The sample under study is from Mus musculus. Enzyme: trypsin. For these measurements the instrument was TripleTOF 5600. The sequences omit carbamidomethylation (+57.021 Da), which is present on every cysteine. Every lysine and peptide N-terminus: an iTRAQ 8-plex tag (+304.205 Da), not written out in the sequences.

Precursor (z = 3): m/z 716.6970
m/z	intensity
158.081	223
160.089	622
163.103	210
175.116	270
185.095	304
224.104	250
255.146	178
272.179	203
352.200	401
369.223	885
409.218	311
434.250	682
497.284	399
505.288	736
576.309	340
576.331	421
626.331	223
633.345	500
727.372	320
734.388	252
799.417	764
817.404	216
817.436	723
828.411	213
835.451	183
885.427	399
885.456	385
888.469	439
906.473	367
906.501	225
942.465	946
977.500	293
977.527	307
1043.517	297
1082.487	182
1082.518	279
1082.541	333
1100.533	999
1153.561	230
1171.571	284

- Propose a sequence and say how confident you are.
  EAAGTTAAAGTGGTTEQPPR
Confidence in the match: 0.99

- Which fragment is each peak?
  y(1) = 175.116 | y(3) = 369.223 | y(4) = 497.284 | y(5) = 626.331 | y(6) = 727.372 | y(7) = 828.411 | y(8) = 885.456 | y(9) = 942.465 | y(10) = 1043.517 | y(11) = 1100.533 | y(12) = 1171.571 | b(1) = 434.250 | b(2) = 505.288 | b(3) = 576.331 | b(4) = 633.345 | b(5) = 734.388 | b(6) = 835.451 | b(7) = 906.473 | b(8) = 977.527 | y(2)-NH3 = 255.146 | y(3)-NH3 = 352.200 | y(11)-H2O = 1082.518 | y(12)-H2O = 1153.561 | b(6)-H2O = 817.436 | b(7)-H2O = 888.469